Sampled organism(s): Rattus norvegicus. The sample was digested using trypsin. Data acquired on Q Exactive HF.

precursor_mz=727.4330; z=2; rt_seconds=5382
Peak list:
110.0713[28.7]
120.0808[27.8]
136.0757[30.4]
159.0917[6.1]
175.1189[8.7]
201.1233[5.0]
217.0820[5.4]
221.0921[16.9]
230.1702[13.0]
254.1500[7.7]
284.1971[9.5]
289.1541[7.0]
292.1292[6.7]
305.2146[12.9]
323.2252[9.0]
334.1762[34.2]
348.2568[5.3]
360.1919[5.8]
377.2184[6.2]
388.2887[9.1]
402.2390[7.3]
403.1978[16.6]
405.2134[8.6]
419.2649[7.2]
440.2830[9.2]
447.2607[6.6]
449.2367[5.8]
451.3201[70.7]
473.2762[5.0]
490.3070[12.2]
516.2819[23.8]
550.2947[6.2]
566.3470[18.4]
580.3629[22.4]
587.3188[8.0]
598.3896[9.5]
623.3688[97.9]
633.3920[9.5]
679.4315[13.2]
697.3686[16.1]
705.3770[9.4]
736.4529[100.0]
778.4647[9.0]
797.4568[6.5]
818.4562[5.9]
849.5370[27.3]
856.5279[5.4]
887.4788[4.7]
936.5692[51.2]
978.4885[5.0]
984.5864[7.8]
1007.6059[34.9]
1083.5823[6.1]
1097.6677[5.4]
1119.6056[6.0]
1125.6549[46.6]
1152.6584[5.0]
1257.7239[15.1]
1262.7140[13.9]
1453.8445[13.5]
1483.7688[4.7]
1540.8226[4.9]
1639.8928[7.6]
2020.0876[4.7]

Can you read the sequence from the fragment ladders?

Since the precursor at m/z 727.4330 has charge 2+, its neutral mass is 1452.851 Da.

In the y series, reading runs from the C-terminus and begins at water plus a proton (19.018):
y1 451.3201: +432.3023 = K(+304.21)
y2 566.3470: +115.0269 = D
y3 623.3688: +57.0218 = G
y4 736.4529: +113.0841 = L/I
y5 849.5370: +113.0841 = L/I
y6 936.5692: +87.0322 = S
y7 1007.6059: +71.0367 = A
Last y ion to MH+: 446.25 = a gap (residues unknown)

b ladder, starting at 1.007 for a proton, read from the N-terminus:
b2 221.0921: +220.0848 = a gap consistent with G + Y
b3 334.1762: +113.0841 = L/I
b4 447.2607: +113.0845 = L/I

Together the steps give [220.0848]LLASLLGDK[TMTpro], with each open stretch written as its mass. Mass does not tell L from I, so L stands for either.

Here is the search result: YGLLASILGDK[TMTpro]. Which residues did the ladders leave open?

220.0848 Da is YG, whose residues add up to 220.085.
The peptide's calculated mass is 1452.851 Da.

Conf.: 99%
Assignments: Imm-Y = 136.0757, int SI = 201.1233, b2 = 221.0921, int GLL = 284.1971, whole tag = 305.2146, b3 = 334.1762, a4 = 419.2649, b4 = 447.2607, y1 = 451.3201, y2 = 566.3470, b6-18 = 587.3188, y3 = 623.3688, y4 = 736.4529, y5 = 849.5370, y6 = 936.5692, y7 = 1007.6059